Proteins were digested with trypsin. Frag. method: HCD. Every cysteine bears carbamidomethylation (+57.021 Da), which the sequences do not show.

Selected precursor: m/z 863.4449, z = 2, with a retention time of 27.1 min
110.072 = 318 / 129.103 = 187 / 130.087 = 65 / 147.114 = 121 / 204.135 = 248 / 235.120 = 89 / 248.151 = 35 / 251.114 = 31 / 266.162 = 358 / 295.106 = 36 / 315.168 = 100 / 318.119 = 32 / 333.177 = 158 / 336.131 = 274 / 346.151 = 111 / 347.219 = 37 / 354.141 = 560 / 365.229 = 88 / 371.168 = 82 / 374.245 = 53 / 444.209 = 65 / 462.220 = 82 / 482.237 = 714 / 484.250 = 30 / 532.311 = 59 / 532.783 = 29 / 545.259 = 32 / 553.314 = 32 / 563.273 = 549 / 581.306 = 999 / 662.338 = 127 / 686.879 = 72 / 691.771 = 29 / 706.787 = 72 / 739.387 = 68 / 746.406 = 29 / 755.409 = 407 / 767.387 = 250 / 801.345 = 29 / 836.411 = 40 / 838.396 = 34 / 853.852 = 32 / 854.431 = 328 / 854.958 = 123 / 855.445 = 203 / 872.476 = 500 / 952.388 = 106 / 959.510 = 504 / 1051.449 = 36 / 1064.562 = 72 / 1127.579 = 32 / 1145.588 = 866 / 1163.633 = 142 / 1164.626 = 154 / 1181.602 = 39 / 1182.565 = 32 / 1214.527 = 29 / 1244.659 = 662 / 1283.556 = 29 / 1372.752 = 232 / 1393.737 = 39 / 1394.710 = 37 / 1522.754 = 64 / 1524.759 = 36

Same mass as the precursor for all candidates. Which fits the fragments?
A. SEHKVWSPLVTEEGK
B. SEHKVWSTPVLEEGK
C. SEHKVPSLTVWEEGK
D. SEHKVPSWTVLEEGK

A (SEHKVWSPLVTEEGK). Tally of matched b and y ions: 21 for A, 18 for B, 14 for C and 14 for D.

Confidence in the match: near certain
Assigned peaks:
imm H	110.072
y1-H2O	129.103
y1-NH3	130.087
y1	147.114
y2	204.135
int HK	266.162
y3-H2O	315.168
y3	333.177
b3-H2O	336.131
b3	354.141
int HKV	365.229
y4-H2O	444.209
y4	462.220
b4	482.237
b9(2+)	532.783
y5-H2O	545.259
a5	553.314
y5	563.273
b5	581.306
y6	662.338
y12(2+)	686.879
a6	739.387
y13-H2O(2+)	746.406
y13(2+)	755.409
b6	767.387
b7-H2O	836.411
y8-NH3	855.445
y8	872.476
y9	959.510
b9	1064.562
y10-H2O	1127.579
y10	1145.588
b10	1163.633
y11	1244.659
y12	1372.752
b13	1522.754